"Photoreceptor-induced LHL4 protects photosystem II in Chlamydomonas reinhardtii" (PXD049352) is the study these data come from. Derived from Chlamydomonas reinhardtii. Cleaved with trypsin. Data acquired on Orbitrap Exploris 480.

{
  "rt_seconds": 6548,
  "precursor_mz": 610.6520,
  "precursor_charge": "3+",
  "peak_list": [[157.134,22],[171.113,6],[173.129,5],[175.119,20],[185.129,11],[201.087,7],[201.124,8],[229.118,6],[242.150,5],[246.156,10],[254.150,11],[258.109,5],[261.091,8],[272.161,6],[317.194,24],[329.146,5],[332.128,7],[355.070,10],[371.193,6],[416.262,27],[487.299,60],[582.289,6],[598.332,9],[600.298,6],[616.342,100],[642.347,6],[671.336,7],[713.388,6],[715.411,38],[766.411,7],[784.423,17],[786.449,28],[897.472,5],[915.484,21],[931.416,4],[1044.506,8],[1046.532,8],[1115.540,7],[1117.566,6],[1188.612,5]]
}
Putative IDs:
1. ALSLQEAAMEAVEAVAAR | very strong
Modifications: none
Calculated mass: 1828.9353 Da
Mass error: -0.6 ppm
Backbone bonds with an ion: 14 of 17
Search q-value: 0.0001
Neutral mass: 1828.934 Da
Residues whose order the peaks leave open: A1-L2, L4-E6
Peak annotations: 616.342 (y6+); 487.299 (y5+); 715.411 (y7+); 786.449 (y8+); 416.262 (y4+); 317.194 (y3+); 157.134 (a2+); 915.484 (y9+); 175.119 (y1+); 784.423 (b8+); 254.150 (b3-H2O+); 185.129 (b2+); 246.156 (y2+); 598.332 (y6-H2O+); 201.124 (internal LS); 261.091 (internal ME); 1044.506 (b10+); 1046.532 (y10+); 1115.540 (b11+); 766.411 (b8-H2O+); 201.087 (internal EA); 332.128 (internal AME); 713.388 (b7+); 272.161 (b3+); 171.113 (internal AV); 229.118 (internal VE); 1117.566 (y11+); 642.347 (b6+); 371.193 (internal LQE); 173.129 (internal LS-CO); 329.146 (internal QEA); 1188.612 (y12+); 242.150 (internal LQ); 258.109 (internal QE)